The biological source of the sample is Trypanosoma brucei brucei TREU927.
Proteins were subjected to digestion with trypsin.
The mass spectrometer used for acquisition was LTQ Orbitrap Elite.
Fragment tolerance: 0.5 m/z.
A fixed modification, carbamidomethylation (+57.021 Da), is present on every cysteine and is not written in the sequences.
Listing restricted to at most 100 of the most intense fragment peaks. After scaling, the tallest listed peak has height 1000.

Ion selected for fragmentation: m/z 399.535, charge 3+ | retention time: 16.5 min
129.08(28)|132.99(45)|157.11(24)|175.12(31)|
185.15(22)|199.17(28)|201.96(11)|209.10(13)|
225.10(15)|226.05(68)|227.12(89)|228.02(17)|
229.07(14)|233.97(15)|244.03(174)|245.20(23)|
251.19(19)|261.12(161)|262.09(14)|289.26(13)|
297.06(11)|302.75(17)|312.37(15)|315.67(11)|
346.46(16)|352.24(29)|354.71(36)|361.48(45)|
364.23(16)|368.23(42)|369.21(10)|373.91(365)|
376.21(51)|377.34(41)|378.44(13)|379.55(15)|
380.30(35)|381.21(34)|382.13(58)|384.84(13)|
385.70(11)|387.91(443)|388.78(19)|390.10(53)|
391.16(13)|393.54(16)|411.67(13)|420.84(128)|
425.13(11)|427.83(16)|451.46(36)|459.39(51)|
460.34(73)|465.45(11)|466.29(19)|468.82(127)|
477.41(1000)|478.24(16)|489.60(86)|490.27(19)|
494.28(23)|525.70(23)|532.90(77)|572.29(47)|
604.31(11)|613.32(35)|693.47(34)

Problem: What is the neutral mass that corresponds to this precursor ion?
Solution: 1195.583 Da, the result of (m/z minus 1.00728) times 3.

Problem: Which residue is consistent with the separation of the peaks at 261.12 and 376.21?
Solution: The distance between the peaks is 115.09, which fits the residue mass of aspartate (D), 115.03.

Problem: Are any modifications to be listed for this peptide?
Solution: No modification to report.

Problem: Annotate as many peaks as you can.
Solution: y2+ +NK = 261.12; y3+ +D = 376.21; y6++ +VDL = 352.24; y7++ +H = 420.84; y8++ +L = 477.41; b2+ +DQ = 244.03; b4+ +LH = 494.28; b6++ +VD = 354.71; b8++ +LD = 468.82; b9++ +N = 525.70; y1-H2O+ = 129.08; b2-H2O+ = 226.05; b2-NH3+ = 227.12

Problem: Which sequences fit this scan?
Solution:
  DQLHVDLDNK (almost certain, 99%)

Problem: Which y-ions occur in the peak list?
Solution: y2, y3, y6, y7 and y8.

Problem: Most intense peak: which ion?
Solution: The signal at m/z 477.41 is annotated y8++: the last 8 residues (LHVDLDNK), charge 2+.

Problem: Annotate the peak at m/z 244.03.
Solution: The peak at m/z 244.03 comes from b2+, that is, the first 2 residues (DQ), charge 1+.

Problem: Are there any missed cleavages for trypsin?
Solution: No.